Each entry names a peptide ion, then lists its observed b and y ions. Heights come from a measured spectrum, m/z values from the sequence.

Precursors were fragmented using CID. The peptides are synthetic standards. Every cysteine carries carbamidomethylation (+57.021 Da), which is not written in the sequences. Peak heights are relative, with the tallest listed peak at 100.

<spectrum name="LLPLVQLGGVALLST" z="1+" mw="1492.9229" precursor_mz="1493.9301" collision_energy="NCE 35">
<peaks>
  <pt Mz="433.266" i="1" annotation="y4"/>
  <pt Mz="437.312" i="1" annotation="b4"/>
  <pt Mz="504.303" i="1" annotation="y5"/>
  <pt Mz="536.381" i="1" annotation="b5"/>
  <pt Mz="603.371" i="1" annotation="y6"/>
  <pt Mz="660.393" i="1" annotation="y7"/>
  <pt Mz="664.439" i="3" annotation="b6"/>
  <pt Mz="717.414" i="1" annotation="y8"/>
  <pt Mz="777.523" i="5" annotation="b7"/>
  <pt Mz="830.498" i="2" annotation="y9"/>
  <pt Mz="834.545" i="4" annotation="b8"/>
  <pt Mz="891.566" i="4" annotation="b9"/>
  <pt Mz="958.557" i="2" annotation="y10"/>
  <pt Mz="990.635" i="29" annotation="b10"/>
  <pt Mz="1057.625" i="1" annotation="y11"/>
  <pt Mz="1061.672" i="46" annotation="b11"/>
  <pt Mz="1170.709" i="1" annotation="y12"/>
  <pt Mz="1174.756" i="74" annotation="b12"/>
  <pt Mz="1267.762" i="13" annotation="y13"/>
  <pt Mz="1287.840" i="100" annotation="b13"/>
  <pt Mz="1374.872" i="38" annotation="b14"/>
  <pt Mz="1380.846" i="1" annotation="y14"/>
</peaks>
</spectrum>

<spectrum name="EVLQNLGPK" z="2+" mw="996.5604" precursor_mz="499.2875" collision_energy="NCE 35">
<peaks>
  <pt Mz="147.113" i="1" annotation="y1"/>
  <pt Mz="229.118" i="11" annotation="b2"/>
  <pt Mz="244.166" i="15" annotation="y2"/>
  <pt Mz="301.187" i="48" annotation="y3"/>
  <pt Mz="328.690" i="16" annotation="y6++"/>
  <pt Mz="342.202" i="4" annotation="b3"/>
  <pt Mz="385.232" i="100" annotation="y7++"/>
  <pt Mz="414.271" i="14" annotation="y4"/>
  <pt Mz="434.766" i="1" annotation="y8++"/>
  <pt Mz="470.261" i="3" annotation="b4"/>
  <pt Mz="528.314" i="78" annotation="y5"/>
  <pt Mz="584.304" i="1" annotation="b5"/>
  <pt Mz="656.373" i="58" annotation="y6"/>
  <pt Mz="697.388" i="3" annotation="b6"/>
  <pt Mz="754.409" i="2" annotation="b7"/>
  <pt Mz="769.457" i="36" annotation="y7"/>
  <pt Mz="851.462" i="3" annotation="b8"/>
  <pt Mz="868.525" i="1" annotation="y8"/>
</peaks>
</spectrum>

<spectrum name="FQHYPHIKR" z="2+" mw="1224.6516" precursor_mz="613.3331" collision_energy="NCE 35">
<peaks>
  <pt Mz="175.119" i="4" annotation="y1"/>
  <pt Mz="276.134" i="7" annotation="b2"/>
  <pt Mz="277.182" i="5" annotation="y4++"/>
  <pt Mz="303.214" i="3" annotation="y2"/>
  <pt Mz="337.158" i="1" annotation="b5++"/>
  <pt Mz="405.688" i="1" annotation="b6++"/>
  <pt Mz="407.240" i="4" annotation="y6++"/>
  <pt Mz="413.193" i="23" annotation="b3"/>
  <pt Mz="416.298" i="5" annotation="y3"/>
  <pt Mz="462.230" i="2" annotation="b7++"/>
  <pt Mz="475.770" i="85" annotation="y7++"/>
  <pt Mz="526.277" i="6" annotation="b8++"/>
  <pt Mz="539.799" i="5" annotation="y8++"/>
  <pt Mz="553.357" i="18" annotation="y4"/>
  <pt Mz="576.257" i="29" annotation="b4"/>
  <pt Mz="650.410" i="100" annotation="y5"/>
  <pt Mz="673.309" i="2" annotation="b5"/>
  <pt Mz="810.368" i="2" annotation="b6"/>
  <pt Mz="813.473" i="43" annotation="y6"/>
  <pt Mz="923.452" i="8" annotation="b7"/>
  <pt Mz="950.532" i="37" annotation="y7"/>
  <pt Mz="1051.547" i="14" annotation="b8"/>
  <pt Mz="1078.590" i="4" annotation="y8"/>
</peaks>
</spectrum>

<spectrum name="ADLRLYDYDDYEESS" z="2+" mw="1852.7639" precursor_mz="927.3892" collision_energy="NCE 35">
<peaks>
  <pt Mz="300.155" i="1" annotation="b3"/>
  <pt Mz="322.124" i="3" annotation="y3"/>
  <pt Mz="424.219" i="1" annotation="b7++"/>
  <pt Mz="451.167" i="5" annotation="y4"/>
  <pt Mz="456.257" i="6" annotation="b4"/>
  <pt Mz="505.751" i="1" annotation="b8++"/>
  <pt Mz="563.264" i="1" annotation="b9++"/>
  <pt Mz="569.341" i="8" annotation="b5"/>
  <pt Mz="614.230" i="6" annotation="y5"/>
  <pt Mz="620.778" i="1" annotation="b10++"/>
  <pt Mz="702.309" i="10" annotation="b11++"/>
  <pt Mz="729.257" i="5" annotation="y6"/>
  <pt Mz="732.404" i="37" annotation="b6"/>
  <pt Mz="766.831" i="28" annotation="b12++"/>
  <pt Mz="831.352" i="89" annotation="b13++"/>
  <pt Mz="834.357" i="9" annotation="y13++"/>
  <pt Mz="844.284" i="9" annotation="y7"/>
  <pt Mz="847.431" i="27" annotation="b7"/>
  <pt Mz="874.868" i="100" annotation="b14++"/>
  <pt Mz="1007.348" i="11" annotation="y8"/>
  <pt Mz="1010.494" i="37" annotation="b8"/>
  <pt Mz="1122.375" i="14" annotation="y9"/>
  <pt Mz="1125.521" i="20" annotation="b9"/>
  <pt Mz="1240.548" i="23" annotation="b10"/>
  <pt Mz="1285.438" i="5" annotation="y10"/>
  <pt Mz="1398.522" i="4" annotation="y11"/>
  <pt Mz="1403.611" i="43" annotation="b11"/>
  <pt Mz="1532.654" i="33" annotation="b12"/>
  <pt Mz="1554.623" i="1" annotation="y12"/>
  <pt Mz="1661.697" i="11" annotation="b13"/>
  <pt Mz="1667.707" i="1" annotation="y13"/>
  <pt Mz="1748.729" i="1" annotation="b14"/>
</peaks>
</spectrum>

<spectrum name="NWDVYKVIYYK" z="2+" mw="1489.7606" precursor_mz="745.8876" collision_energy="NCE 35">
<peaks>
  <pt Mz="301.130" i="32" annotation="b2"/>
  <pt Mz="310.176" i="21" annotation="y2"/>
  <pt Mz="343.200" i="1" annotation="y5++"/>
  <pt Mz="407.247" i="1" annotation="y6++"/>
  <pt Mz="416.156" i="41" annotation="b3"/>
  <pt Mz="453.229" i="1" annotation="b7++"/>
  <pt Mz="473.239" i="43" annotation="y3"/>
  <pt Mz="488.779" i="3" annotation="y7++"/>
  <pt Mz="509.771" i="1" annotation="b8++"/>
  <pt Mz="515.225" i="17" annotation="b4"/>
  <pt Mz="538.313" i="5" annotation="y8++"/>
  <pt Mz="586.324" i="34" annotation="y4"/>
  <pt Mz="591.303" i="1" annotation="b9++"/>
  <pt Mz="595.826" i="37" annotation="y9++"/>
  <pt Mz="678.288" i="13" annotation="b5"/>
  <pt Mz="685.392" i="38" annotation="y5"/>
  <pt Mz="688.866" i="51" annotation="y10++"/>
  <pt Mz="806.383" i="4" annotation="b6"/>
  <pt Mz="813.487" i="35" annotation="y6"/>
  <pt Mz="905.452" i="23" annotation="b7"/>
  <pt Mz="976.550" i="92" annotation="y7"/>
  <pt Mz="1018.536" i="30" annotation="b8"/>
  <pt Mz="1075.619" i="44" annotation="y8"/>
  <pt Mz="1181.599" i="31" annotation="b9"/>
  <pt Mz="1190.646" i="100" annotation="y9"/>
  <pt Mz="1344.662" i="16" annotation="b10"/>
  <pt Mz="1376.725" i="1" annotation="y10"/>
</peaks>
</spectrum>